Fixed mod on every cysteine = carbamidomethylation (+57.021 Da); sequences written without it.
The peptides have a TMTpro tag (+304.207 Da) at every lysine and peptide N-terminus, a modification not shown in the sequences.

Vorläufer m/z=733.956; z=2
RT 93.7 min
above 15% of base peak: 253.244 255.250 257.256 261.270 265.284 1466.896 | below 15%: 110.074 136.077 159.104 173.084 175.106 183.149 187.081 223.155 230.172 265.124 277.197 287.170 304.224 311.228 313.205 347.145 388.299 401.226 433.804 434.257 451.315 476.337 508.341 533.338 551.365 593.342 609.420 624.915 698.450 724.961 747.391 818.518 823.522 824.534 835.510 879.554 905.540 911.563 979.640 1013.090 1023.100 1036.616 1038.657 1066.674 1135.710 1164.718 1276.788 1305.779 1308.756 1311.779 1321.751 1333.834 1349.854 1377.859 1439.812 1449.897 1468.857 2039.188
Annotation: b1 at 434.257 | b3 at 979.640 | b4 at 1066.674 | b7 at 1377.859 | precursor at 1466.896
Peptide: EKLSPLTA
Chance of being right: 55%
Not ruled out: n/a
Observed mass: 1465.897 Da

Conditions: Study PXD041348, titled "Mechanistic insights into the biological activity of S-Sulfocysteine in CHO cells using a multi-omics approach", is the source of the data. The origin of the sample is Cricetulus griseus. Sample details: run type: fraction series; strain: CHO-K1 GS; material: cells; extract: tryptic peptides, high pH reversed-phase fraction; fraction: fraction 3. Digest: trypsin. Acquisition was done on timsTOF Pro.